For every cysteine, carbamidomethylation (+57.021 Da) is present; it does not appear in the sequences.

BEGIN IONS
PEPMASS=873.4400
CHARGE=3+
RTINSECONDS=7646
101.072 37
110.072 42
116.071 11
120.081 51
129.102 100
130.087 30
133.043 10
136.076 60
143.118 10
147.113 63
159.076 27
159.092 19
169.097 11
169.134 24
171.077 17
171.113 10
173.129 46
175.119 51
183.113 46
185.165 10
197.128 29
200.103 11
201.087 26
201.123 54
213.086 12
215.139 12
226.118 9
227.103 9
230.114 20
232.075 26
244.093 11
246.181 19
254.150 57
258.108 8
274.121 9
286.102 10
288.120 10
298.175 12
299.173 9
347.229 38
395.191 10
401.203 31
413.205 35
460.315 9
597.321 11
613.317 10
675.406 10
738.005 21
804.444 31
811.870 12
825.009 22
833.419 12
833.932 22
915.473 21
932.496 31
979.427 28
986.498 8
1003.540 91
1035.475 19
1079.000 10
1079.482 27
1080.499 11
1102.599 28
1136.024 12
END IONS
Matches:
* LSAEPVTDLSASDTQ[Deamidated]VAQENTLTVK [strong]
* LSAEPVTDLSASDTQVAQENTLTVK with an M+1 precursor [very weak]
A deamidated peptide is hard to tell from a heavier isotope of the unmodified one.
Calculated monoisotopic mass: 2617.2970 Da; Error: +0.4 ppm; Backbone bonds with an ion: 12 of 24
Assignments for the first candidate:
y(1)-H2O: 129.102
y(9): 1003.540
y(1): 147.113
b(3)-H2O: 254.150
b(2): 201.123
a(2): 173.129
b(2)-H2O: 183.113
y(3): 347.229
imm(Q): 101.072
int. PVTD: 413.205
b(4): 401.203
y(7): 804.444
y(8): 932.496
y(1)-NH3: 130.087
y(10): 1102.599
y(8)-NH3: 915.473
y(2): 246.181
int. PVT: 298.175
b(6): 597.321
y(6): 675.406
int. SAE: 288.120
int. PVTDLS: 613.317
y(4): 460.315
int. VAQ: 299.173

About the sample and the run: The sample was sourced from Homo sapiens. Recorded for this sample: material: peripheral blood mononuclear cells; treatment: inflammatory stimulation; extract: cytoplasmic protein fraction; method: Q Exactive, shotgun LC-MS/MS. enzyme=trypsin. The spectra were recorded with HCD fragmentation.